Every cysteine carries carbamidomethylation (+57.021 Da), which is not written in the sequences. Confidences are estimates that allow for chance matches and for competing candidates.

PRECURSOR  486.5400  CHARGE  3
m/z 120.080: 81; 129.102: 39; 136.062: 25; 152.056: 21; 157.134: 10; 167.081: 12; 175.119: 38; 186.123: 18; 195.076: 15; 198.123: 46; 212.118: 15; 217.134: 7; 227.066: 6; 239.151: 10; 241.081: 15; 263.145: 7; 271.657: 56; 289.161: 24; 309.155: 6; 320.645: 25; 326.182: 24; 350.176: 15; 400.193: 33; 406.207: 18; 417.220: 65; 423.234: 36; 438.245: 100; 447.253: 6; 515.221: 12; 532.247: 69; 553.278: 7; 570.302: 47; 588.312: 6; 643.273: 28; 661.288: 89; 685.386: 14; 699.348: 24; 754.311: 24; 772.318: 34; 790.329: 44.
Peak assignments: 175.119 is y1 +R, 289.161 is y2 +N, 417.220 is y3 +Q, 532.247 is y4 +D, 661.288 is y5 +E, 790.329 is y6 +E, 186.123 is b2 +GK, 400.193 is y3-NH3, 515.221 is y4-NH3, 643.273 is y5-H2O, 772.318 is y6-H2O, 239.151 is b3-H2O, 120.080 is b3-H2O²⁺, 326.182 is b4-H3PO4, 423.234 is b5-H3PO4, 212.118 is b5-H3PO4²⁺, 570.302 is b6-H3PO4, 699.348 is b7-H3PO4, 350.176 is b7-H3PO4²⁺
Candidates:
  GKAS[Phospho]PFEEDQNR, high, 99%
Modified residues: phosphorylation on S4 | Molecular formula: C57H89N18O25P | Calculated monoisotopic mass: 1456.5984 Da | Error: -0.1 ppm | Share of listed intensity explained: 60% | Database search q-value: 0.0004 | From protein: Pumilio homolog 2 (PUM2, Q8TB72) | Residues: 133-144

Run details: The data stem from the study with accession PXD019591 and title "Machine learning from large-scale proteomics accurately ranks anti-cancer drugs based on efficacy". Taxon: Homo sapiens. Digestion of the proteins employed trypsin. MS instrument: Q Exactive Plus.